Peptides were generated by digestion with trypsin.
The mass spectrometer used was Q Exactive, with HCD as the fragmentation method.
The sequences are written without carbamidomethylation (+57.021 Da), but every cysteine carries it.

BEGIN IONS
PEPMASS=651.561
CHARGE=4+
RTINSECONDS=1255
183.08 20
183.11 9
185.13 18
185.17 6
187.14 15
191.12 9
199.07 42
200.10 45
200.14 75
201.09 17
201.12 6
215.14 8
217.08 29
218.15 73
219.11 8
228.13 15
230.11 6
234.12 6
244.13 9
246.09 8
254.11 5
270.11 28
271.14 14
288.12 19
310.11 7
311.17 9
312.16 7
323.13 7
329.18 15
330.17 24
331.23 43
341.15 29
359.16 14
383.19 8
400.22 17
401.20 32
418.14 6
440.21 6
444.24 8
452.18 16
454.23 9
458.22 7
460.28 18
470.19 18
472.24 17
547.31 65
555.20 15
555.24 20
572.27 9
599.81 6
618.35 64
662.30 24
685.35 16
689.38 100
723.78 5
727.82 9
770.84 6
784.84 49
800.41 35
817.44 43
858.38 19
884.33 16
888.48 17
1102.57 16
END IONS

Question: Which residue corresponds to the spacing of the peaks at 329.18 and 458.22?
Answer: The gap equals 129.04 and corresponds to glutamate (E), which has a residue mass of 129.04.

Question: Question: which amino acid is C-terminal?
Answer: It is lysine (K).

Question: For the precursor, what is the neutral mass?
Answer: Taking the proton mass 1.00728 off the m/z and then multiplying by 4 gives 2602.215 Da.

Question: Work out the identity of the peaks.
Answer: 218.15 [y_2 +AK], 331.23 [y_3 +L], 460.28 [y_4 +E], 547.31 [y_5 +S], 618.35 [y_6 +A], 689.38 [y_7 +A], 817.44 [y_8 +Q], 888.48 [y_9 +A], 200.14 [b_2 +KA], 329.18 [b_3 +E], 458.22 [b_4 +E], 572.27 [b_5 +N], 685.35 [b_6 +I], 662.30 [b_12^2], 727.82 [b_13^2 +M], 784.84 [b_14^2 +N], 858.38 [b_15^2 +F], 201.12 [y_2-NH3], 800.41 [y_8-NH3], 400.22 [y_8-H2O^2], 183.11 [b_2-NH3], 311.17 [b_3-H2O], 312.16 [b_3-NH3], 440.21 [b_4-H2O], 555.24 [b_5-NH3], 183.08 [AE-H2O internal], 185.13 [LA internal], 191.12 [FA-CO internal], 199.07 [SE-H2O internal], 200.10 [AQ internal], 201.09 [AE internal], 217.08 [SE internal], 219.11 [FA internal], 228.13 [NI internal], 230.11 [AAS internal], 246.09 [MN internal], 270.11 [ASE-H2O internal], 271.14 [AQA internal], 288.12 [ASE internal], 310.11 [HGD internal], 330.17 [SEL internal], 359.16 [AASE internal], 401.20 [ASEL internal], 418.14 [GDMN internal]

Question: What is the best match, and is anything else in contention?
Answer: KAEENISNQHGDMNFAQAASELAK - 99%